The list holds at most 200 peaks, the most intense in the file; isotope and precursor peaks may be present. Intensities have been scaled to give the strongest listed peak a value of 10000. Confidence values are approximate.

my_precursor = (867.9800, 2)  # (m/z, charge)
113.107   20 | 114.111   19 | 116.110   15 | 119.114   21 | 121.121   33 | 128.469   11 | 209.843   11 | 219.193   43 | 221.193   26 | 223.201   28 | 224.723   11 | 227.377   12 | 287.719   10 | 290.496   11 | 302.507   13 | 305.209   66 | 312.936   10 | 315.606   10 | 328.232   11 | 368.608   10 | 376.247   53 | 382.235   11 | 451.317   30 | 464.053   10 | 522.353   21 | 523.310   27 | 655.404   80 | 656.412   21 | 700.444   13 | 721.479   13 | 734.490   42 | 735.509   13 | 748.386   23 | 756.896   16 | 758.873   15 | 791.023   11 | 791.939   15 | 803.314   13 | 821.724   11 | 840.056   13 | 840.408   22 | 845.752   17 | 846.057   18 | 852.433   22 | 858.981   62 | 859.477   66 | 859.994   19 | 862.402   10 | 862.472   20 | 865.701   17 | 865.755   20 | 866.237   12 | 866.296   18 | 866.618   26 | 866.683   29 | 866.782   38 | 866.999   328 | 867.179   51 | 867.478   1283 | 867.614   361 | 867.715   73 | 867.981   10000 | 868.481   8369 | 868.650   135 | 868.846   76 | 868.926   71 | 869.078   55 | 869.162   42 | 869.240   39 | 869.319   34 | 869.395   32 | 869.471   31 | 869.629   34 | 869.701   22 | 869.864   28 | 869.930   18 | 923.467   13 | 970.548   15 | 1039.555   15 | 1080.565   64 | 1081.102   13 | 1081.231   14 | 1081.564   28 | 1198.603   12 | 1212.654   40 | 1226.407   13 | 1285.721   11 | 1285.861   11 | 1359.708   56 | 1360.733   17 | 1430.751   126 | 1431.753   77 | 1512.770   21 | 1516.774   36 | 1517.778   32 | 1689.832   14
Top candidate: (itraq8)-AFGGQSLDFGK(itraq8)
Conf.: very likely, 95%
Precursor mass error: -6.2 ppm | Share of listed intensity explained: 83% | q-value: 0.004 | Neutral mass: 1733.945 Da | Stretches of unproven order: G3-Q5, L7-D8, F9-G10
Annotation: 867.981 precursor++; 868.481 precursor++ iso1; 655.404 y3; 859.477 precursor-H2O++ iso1; 305.209 cleaved tag; 1080.565 b8; 858.981 precursor-H2O++; 1359.708 y10; 376.247 b1; 1212.654 y9; 121.121 reporter; 451.317 y1; 1081.564 b8 iso1; 523.310 b2; 748.386 b5-NH3; 852.433 b6; 119.114 reporter; 656.412 y3 iso1; 113.107 reporter; 114.111 reporter; 116.110 reporter; 970.548 y6

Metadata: The origin of the sample is Phaeodactylum tricornutum. The sample: material: cells. The proteins were cleaved with trypsin. Data acquired on LTQ Orbitrap Velos.